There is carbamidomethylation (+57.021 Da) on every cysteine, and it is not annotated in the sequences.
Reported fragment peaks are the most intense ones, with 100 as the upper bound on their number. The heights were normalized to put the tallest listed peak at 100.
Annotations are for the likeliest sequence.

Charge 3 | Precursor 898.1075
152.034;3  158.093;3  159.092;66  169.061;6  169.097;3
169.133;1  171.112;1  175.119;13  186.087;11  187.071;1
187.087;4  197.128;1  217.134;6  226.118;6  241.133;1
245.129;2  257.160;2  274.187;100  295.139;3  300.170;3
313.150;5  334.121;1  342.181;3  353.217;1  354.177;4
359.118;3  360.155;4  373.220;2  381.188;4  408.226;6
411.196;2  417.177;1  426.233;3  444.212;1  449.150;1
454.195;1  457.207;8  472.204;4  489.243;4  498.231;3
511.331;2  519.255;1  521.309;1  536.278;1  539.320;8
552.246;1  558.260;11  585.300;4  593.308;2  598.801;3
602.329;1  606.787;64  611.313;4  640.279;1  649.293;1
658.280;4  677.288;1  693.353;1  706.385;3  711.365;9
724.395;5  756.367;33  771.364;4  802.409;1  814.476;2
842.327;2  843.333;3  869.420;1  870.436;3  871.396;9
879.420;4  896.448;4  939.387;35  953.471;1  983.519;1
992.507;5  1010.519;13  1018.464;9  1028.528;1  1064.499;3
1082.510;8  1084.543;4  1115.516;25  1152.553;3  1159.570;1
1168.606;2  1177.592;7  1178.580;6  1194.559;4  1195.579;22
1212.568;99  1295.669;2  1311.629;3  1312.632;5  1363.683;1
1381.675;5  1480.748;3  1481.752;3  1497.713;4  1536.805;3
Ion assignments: y1 +R (175.119); y2 +V (274.187); y4 +FD (536.278); y6 +GY (756.367); y7 +D (871.396); y8 +F (1018.464); y9 +P (1115.516); y9++ (558.260); y10 +P (1212.568); y10++ (606.787); y11 +V (1311.629); y12 +W (1497.713); b2 +GQ (186.087); b4 +PA (354.177); b5 +G (411.196); b6 +S (498.231); b7 +I (611.313); b8 +L (724.395); b10 +GD (896.448); b11 +G (953.471); b12 +E (1082.510); b14 +IW (1381.675); b15 +V (1480.748); y2-NH3 (257.160); y4-NH3 (519.255); y10-H2O (1194.559); b2-NH3 (169.061); b7-H2O (593.308); b8-H2O (706.385); b10-NH3 (879.420); b12-H2O (1064.499); b13-H2O (1177.592); b13-NH3 (1178.580); a2 (158.093); int(PA) (169.097); int(VP-CO) (169.133); int(LG) (171.112); int(GE) (187.071); int(VP) (197.128); int(PF-CO) (217.134); int(QP) (226.118); int(PF) (245.129); int(IW) (300.170); int(PAGS) (313.150); int(PPF) (342.181); int(GDGE) (359.118); int(PFD) (360.155); int(PFDG) (417.177); int(PAGSI) (426.233); int(PPFD) (457.207); int(PAGSIL) (539.320); immonium W (159.092); b15 M+1 (1481.752)
Suggested sequence: GQPAGSILGDGEIWVPPFDGYFDVR [99%]
Mods: none
Chemical formula: C125H178N30O37
Calculated monoisotopic mass: 2691.2969 Da
Mass error: +1.4 ppm
Matched intensity: 76%
Bonds covered: 19 of 24
Source protein: Oligopeptide ABC transporter, periplasmic oligopeptide-binding protein (SPO0706, Q5LVJ5)
Taxon: Ruegeria pomeroyi

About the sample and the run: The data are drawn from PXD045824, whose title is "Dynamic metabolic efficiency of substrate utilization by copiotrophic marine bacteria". Species in the dataset: Alteromonas macleodii and Ruegeria pomeroyi DSS-3. Proteins were digested with trypsin. The experiment used Orbitrap Fusion as its mass spectrometer.